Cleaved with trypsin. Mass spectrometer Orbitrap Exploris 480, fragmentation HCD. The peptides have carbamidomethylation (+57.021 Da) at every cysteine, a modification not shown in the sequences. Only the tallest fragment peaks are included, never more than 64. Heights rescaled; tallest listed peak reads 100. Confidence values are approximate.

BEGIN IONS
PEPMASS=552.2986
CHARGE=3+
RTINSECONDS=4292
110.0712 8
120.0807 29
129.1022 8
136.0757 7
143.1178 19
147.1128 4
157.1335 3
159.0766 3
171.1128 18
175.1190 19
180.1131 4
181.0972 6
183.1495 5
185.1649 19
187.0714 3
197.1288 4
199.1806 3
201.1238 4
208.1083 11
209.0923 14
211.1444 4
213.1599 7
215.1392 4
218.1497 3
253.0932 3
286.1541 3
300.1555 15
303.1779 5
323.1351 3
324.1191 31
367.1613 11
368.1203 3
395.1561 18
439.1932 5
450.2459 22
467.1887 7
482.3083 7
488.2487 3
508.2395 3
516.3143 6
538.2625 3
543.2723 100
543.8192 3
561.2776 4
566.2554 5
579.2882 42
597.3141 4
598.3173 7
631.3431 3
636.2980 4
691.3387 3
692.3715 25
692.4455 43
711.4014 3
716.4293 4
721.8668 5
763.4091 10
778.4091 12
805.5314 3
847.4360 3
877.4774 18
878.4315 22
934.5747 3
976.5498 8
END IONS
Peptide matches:
1) VLVDDHVVFDLLDR	firm
Mods: none
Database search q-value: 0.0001
Neutral mass: 1653.874 Da
Order taken from the database: V1-L2, V3-H6, L11-D13
What each peak is:
110.0712: immonium H
120.0807: immonium F
175.1190: y1
185.1649: a2
213.1599: b2
368.1203: internal-DDH
467.1887: internal-VDDH
516.3143: y4
631.3431: y5
721.8668: y12²⁺
778.4091: b7
877.4774: b8
976.5498: y8
Further peaks fit a co-eluting peptide: GIEIPLPIPR, charge 2, m/z 552.84; its peaks: b2 171.1128, b3 300.1555, y4 482.3083, y6 692.4455, y7 805.5314, y8 934.5747